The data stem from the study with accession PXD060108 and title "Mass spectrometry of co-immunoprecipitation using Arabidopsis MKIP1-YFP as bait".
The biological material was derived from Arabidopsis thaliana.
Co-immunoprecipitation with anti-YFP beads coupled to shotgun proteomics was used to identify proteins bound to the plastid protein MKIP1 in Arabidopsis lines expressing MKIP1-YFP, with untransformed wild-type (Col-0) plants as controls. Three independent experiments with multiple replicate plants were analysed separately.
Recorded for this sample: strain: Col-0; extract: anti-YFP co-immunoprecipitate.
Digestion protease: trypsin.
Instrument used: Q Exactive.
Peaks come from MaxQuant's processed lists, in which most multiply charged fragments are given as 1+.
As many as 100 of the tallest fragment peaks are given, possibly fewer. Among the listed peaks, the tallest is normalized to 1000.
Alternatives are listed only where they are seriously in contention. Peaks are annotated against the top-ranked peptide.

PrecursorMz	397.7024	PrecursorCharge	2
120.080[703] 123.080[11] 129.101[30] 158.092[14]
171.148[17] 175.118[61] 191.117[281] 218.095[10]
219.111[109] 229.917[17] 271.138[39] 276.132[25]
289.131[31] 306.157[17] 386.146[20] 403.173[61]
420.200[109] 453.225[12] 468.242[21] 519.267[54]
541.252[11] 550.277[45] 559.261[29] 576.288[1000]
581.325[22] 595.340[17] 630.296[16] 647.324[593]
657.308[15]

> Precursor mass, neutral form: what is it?
Neutral mass: 793.390 Da; formula: (m/z − 1.00728) × 2.

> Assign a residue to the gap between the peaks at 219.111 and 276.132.
The gap amounts to 57.021; the matching residue is glycine (G) at residue mass 57.021.

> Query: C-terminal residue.
It is arginine (R).

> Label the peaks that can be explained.
y1 at 175.118, y2 at 306.157, y3 at 420.200, y4 at 519.267, y5 at 576.288, y6 at 647.324, b2 at 219.111, b3 at 276.132, y1-NH3 at 158.092, y2-NH3 at 289.131, y3-NH3 at 403.173, y5-NH3 at 559.261, y6-NH3 at 630.296, a2 at 191.117, internal-GVN at 271.138, imm(F) at 120.080

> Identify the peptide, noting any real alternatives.
FAGVNMR [high]

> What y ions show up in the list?
y1, y2, y3, y4, y5 and y6.